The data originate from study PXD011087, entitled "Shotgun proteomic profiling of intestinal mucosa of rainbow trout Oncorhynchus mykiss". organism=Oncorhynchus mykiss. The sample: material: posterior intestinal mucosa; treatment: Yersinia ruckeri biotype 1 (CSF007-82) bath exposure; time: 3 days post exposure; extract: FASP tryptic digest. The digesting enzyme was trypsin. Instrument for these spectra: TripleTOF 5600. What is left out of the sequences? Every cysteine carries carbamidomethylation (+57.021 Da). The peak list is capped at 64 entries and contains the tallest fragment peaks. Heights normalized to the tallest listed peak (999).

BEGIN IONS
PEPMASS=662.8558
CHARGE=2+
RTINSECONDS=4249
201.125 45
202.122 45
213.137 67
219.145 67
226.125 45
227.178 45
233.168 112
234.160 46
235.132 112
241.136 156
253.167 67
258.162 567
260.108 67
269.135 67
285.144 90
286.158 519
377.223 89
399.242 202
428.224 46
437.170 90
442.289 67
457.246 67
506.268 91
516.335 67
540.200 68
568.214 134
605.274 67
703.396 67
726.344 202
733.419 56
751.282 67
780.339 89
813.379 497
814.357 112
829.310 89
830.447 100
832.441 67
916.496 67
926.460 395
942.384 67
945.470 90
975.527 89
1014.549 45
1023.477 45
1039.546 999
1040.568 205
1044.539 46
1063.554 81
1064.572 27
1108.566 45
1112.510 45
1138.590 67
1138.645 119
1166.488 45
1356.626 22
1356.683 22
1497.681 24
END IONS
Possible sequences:
* WVILSGYEMVK | 99%
Modifications: none | Precursor error: +5.5 ppm | Bonds covered: 6 of 10 | Stretches of unproven order: W1-V2, G6-Y7, M9-K11
Labelled peaks: {"201.125": "int. LS", "227.178": "int. IL", "258.162": "a2", "286.158": "b2", "377.223": "y3", "399.242": "b3", "437.170": "int. SGYE", "506.268": "y4", "726.344": "y6", "813.379": "y7", "926.460": "y8", "1039.546": "y9"}